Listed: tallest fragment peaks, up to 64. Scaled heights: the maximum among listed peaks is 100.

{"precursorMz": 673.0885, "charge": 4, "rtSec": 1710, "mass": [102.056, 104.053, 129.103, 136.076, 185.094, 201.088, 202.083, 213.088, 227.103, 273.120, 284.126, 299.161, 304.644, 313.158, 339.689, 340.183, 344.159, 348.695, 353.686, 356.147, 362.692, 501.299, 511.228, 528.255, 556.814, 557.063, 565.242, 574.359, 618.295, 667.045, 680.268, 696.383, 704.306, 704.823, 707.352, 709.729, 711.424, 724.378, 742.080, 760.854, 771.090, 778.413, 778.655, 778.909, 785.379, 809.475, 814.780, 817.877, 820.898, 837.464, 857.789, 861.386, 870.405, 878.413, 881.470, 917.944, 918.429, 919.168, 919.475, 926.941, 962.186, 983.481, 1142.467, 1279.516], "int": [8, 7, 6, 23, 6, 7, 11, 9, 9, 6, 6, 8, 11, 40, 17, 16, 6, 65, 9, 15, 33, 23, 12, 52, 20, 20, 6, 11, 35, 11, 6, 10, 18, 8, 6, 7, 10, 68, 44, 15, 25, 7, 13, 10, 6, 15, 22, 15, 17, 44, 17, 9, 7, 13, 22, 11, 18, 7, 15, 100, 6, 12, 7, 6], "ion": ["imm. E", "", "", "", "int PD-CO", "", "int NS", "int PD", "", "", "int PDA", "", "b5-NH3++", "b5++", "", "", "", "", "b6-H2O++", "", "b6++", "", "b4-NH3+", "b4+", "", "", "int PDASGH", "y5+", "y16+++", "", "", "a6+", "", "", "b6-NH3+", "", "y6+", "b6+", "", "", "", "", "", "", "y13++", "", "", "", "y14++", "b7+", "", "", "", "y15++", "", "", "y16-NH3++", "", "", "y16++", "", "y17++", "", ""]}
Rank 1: QERNPVIPDASGHDEWFHKLNSL 90%
Mods: none | Molecular formula: C119H177N35O37 | Cleavages seen: 9 of 22 | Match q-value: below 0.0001 | Protein match: Uncharacterized protein (DEACI_1915, A0A8S0WY30) | Organism: Acididesulfobacillus acetoxydans

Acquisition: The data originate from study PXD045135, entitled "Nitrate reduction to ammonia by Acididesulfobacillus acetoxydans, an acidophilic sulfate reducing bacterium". Sample: Acididesulfobacillus acetoxydans. Digestion: trypsin. Tandem mass spectra were obtained on Orbitrap Exploris 480 by means of HCD fragmentation.